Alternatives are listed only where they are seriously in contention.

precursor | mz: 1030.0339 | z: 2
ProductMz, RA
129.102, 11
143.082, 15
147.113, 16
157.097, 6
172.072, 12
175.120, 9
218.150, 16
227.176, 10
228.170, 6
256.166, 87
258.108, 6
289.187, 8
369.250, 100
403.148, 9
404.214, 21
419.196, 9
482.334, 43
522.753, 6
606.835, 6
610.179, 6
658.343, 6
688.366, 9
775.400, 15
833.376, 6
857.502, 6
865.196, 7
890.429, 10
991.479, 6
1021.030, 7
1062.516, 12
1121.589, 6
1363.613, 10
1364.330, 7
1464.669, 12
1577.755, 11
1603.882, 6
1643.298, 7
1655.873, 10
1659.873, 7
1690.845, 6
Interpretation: [Carbamyl]-VLIIITDGEATDSGNIDAAK (0.99)
Modifications: carbamylation on the N-terminus
Formula: C87H147N23O34
Calculated monoisotopic mass: 2058.0481 Da
Source protein: Integrin alpha-L (ITGAL, P20701)
Species: Homo sapiens
Measured neutral mass: 2058.053 Da
Matched peaks:
369.250,b3
256.166,b2
482.334,b4
404.214,y4
147.113,y1
218.150,y2
775.400,y8
143.082,b1
1464.669,y15
1062.516,y11
172.072,internal GN
1577.755,y16
129.102,y1-H2O
1655.873,b16
1363.613,y14
890.429,y9
227.176,internal LI
688.366,y7
403.148,internal TDGE
289.187,y3
1021.030,precursor-H2O^2
991.479,y10
1690.845,y17
522.753,y11-H2O^2
258.108,internal GEA
228.170,a2

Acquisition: Species of origin: Homo sapiens. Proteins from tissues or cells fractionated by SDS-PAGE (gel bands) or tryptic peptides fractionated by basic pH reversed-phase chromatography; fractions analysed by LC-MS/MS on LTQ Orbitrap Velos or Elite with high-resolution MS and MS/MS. Experimental condition: clinical group: histologically normal; time: adult; material: monocytes; extract: basic reversed-phase peptide fractionation; method: basic reversed-phase fractionation, LTQ Orbitrap Elite; fraction: 13. The protease used was trypsin. Fragmented by HCD.